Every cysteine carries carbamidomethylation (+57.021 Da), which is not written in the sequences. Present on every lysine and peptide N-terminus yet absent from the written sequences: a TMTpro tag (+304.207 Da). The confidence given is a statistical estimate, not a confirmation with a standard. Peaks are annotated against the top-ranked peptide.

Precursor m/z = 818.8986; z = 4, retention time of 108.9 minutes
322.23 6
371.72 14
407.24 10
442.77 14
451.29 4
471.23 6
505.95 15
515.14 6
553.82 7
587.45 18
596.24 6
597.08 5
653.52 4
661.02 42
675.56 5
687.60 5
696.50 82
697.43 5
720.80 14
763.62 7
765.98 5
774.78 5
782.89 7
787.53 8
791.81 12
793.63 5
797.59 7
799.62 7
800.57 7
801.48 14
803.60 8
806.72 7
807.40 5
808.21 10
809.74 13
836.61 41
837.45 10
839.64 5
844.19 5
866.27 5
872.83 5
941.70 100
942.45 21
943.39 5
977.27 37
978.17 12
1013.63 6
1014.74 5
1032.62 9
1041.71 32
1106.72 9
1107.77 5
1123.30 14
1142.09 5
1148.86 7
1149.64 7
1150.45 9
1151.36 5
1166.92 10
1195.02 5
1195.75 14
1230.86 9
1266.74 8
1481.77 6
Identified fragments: 322.23 = b3++; 371.72 = b4++; 407.24 = b5++; 442.77 = b6++; 471.23 = b7++; 505.95 = b8-H2O++; 587.45 = b9-H2O++; 661.02 = b10++; 696.50 = b11++; 801.48 = b13++; 836.61 = y15++; 941.70 = y17++; 977.27 = y18++; 1032.62 = y19-H2O++ or y9-NH3+; 1041.71 = y19++; 1123.30 = y20++; 1166.92 = y21++; 1195.02 = y22++; 1230.86 = y23++
Best match: SHNVAAGSYEAPLPPGSFHGDFAYGTYR (confidence 0.90)
PTMs: only the fixed ones; Chemical formula: C143[13C]7H211N37[15N]2O44; Calculated mass: 3271.5648 Da; Mass error: +0.2 ppm; Backbone bonds with an ion: 10 of 27; Protein match: Protein transport protein Sec16A (SEC16A, O15027); Order not shown by the fragments: S1-N3, P12-L13, P14-R28

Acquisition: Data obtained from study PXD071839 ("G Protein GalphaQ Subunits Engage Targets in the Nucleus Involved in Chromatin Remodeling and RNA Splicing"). Sample organism: Homo sapiens. Enzyme used for proteolysis: trypsin. Precursors were fragmented using CID; instrument: Orbitrap Fusion. The fragment scans are low resolution (about ±0.5 m/z).